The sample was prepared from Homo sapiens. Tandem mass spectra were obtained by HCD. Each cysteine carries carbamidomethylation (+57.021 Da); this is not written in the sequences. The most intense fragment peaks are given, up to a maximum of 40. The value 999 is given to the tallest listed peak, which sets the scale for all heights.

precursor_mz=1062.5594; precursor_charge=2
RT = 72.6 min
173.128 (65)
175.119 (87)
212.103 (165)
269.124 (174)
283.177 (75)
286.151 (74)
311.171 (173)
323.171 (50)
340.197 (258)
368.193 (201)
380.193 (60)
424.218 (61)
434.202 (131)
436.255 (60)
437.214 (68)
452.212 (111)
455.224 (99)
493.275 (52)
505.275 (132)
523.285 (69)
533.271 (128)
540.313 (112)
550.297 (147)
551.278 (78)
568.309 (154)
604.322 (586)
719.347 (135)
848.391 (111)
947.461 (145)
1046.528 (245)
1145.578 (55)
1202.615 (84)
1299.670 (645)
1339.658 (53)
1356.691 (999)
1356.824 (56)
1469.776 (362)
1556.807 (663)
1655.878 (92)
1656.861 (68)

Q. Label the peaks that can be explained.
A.
mz,ion
1356.691,y_13
1556.807,y_15
1299.670,y_12
604.322,y_5
1469.776,y_14
1046.528,y_9
368.193,int GPNV
269.124,int GPN
311.171,int PNV
212.103,int PN
568.309,b_6
550.297,b_6-H2O
947.461,y_8
719.347,y_6
540.313,a_6
452.212,b_5-NH3
848.391,y_7
1655.878,y_16
175.119,y_1
1202.615,y_11
551.278,b_6-NH3
173.128,a_2
1339.658,y_13-NH3

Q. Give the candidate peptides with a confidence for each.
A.
1) SIGPNVSLGPGVVVEDGVCIR (prob. 99%)

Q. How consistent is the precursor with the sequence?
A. m/z calculated: 1062.5595. Resulting error: -0.1 ppm.

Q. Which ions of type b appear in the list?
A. b6.